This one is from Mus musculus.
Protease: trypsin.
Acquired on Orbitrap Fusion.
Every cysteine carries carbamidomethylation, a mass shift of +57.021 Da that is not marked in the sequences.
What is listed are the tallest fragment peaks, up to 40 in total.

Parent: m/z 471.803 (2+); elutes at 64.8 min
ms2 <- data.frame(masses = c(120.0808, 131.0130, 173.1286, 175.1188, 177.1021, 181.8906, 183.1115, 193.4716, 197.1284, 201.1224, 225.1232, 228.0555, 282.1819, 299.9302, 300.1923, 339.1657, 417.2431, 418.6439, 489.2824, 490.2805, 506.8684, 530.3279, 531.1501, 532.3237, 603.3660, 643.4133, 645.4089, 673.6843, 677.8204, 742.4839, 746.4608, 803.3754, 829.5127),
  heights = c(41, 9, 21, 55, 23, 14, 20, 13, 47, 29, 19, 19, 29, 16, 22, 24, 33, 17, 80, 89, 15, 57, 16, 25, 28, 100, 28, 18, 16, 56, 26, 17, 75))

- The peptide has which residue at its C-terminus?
  That is arginine (R).

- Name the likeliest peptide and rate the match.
  LSVLLLER, 99%

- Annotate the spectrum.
  175.1188 is y1 +R; 417.2431 is y3 +LE; 530.3279 is y4 +L; 643.4133 is y5 +L; 742.4839 is y6 +V; 829.5127 is y7 +S; 201.1224 is b2 +LS; 300.1923 is b3 +V; 183.1115 is b2-H2O; 282.1819 is b3-H2O; 173.1286 is a2